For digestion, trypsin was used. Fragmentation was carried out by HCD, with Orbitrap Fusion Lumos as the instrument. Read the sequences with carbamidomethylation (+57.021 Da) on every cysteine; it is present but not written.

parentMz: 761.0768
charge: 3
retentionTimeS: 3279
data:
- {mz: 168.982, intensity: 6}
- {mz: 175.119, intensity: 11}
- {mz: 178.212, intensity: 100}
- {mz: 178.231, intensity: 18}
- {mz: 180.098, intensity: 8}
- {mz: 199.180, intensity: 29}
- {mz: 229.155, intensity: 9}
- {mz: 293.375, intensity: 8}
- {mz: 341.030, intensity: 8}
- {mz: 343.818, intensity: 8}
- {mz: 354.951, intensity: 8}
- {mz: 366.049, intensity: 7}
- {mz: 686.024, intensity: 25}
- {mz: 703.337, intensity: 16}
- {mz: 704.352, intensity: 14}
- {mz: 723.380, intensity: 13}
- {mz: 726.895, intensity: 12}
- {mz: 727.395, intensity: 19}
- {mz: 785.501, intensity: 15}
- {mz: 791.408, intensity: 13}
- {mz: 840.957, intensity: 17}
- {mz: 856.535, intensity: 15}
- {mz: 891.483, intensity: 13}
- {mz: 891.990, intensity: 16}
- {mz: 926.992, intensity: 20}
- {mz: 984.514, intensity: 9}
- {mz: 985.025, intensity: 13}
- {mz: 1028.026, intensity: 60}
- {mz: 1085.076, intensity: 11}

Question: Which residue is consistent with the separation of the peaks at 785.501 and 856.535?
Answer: The interval measures 71.034 and matches alanine (A), residue mass 71.037.

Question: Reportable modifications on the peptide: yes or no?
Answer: Yes. The peptide carries the following: a diglycine remnant of ubiquitin on K16.

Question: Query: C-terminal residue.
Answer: That is arginine (R).

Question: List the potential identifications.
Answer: LLSDATVEKDESHAGK[GG]VVLR
Confidence in the match: 0.99

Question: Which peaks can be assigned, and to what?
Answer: 175.119 -> y1; 199.180 -> a2; 704.352 -> b13-H2O(2+); 723.380 -> y19(3+); 726.895 -> y12(2+); 727.395 -> y12(2+) 13C; 785.501 -> y6; 791.408 -> y13(2+); 840.957 -> y14(2+); 856.535 -> y7; 891.483 -> y15(2+); 891.990 -> y15(2+) 13C; 926.992 -> y16(2+); 984.514 -> y17(2+); 985.025 -> y17(2+) 13C; 1028.026 -> y18(2+)